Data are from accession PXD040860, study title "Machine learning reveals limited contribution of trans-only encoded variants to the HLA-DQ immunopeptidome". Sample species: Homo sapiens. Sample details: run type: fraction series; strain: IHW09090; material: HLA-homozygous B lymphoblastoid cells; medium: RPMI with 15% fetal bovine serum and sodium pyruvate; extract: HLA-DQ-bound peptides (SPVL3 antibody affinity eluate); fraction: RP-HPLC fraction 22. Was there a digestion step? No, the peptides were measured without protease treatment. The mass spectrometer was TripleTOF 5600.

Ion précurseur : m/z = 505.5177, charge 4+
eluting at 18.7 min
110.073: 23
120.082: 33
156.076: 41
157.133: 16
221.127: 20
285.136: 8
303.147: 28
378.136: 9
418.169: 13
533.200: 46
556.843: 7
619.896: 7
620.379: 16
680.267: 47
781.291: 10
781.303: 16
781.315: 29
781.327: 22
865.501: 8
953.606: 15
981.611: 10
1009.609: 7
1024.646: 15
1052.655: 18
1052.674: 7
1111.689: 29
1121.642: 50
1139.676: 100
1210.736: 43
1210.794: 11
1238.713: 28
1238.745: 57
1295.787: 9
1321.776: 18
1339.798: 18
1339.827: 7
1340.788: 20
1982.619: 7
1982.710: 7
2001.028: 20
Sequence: AIASRVRGAVASVTFDDFH [90%]
Molecular formula: C89H139N27O27
Error: +4.1 ppm
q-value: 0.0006
Measured neutral mass: 2018.042 Da
Order taken from the database: A1-V10, A11-S12
Ion assignments:
110.073: 23 <immonium H>
120.082: 33 <immonium F>
156.076: 41 <y1>
157.133: 16 <a2>
221.127: 20 <unassigned>
285.136: 8 <y2-H2O>
303.147: 28 <y2>
378.136: 9 <unassigned>
418.169: 13 <y3>
533.200: 46 <y4>
556.843: 7 <unassigned>
619.896: 7 <unassigned>
620.379: 16 <unassigned>
680.267: 47 <y5>
781.291: 10 <unassigned>
781.303: 16 <unassigned>
781.315: 29 <y6>
781.327: 22 <unassigned>
865.501: 8 <b9-NH3>
953.606: 15 <a10>
981.611: 10 <b10>
1009.609: 7 <unassigned>
1024.646: 15 <unassigned>
1052.655: 18 <unassigned>
1052.674: 7 <unassigned>
1111.689: 29 <unassigned>
1121.642: 50 <b12-H2O>
1139.676: 100 <b12>
1210.736: 43 <a13>
1210.794: 11 <unassigned>
1238.713: 28 <unassigned>
1238.745: 57 <b13>
1295.787: 9 <unassigned>
1321.776: 18 <b14-H2O>
1339.798: 18 <b14>
1339.827: 7 <unassigned>
1340.788: 20 <unassigned>
1982.619: 7 <unassigned>
1982.710: 7 <unassigned>
2001.028: 20 <unassigned>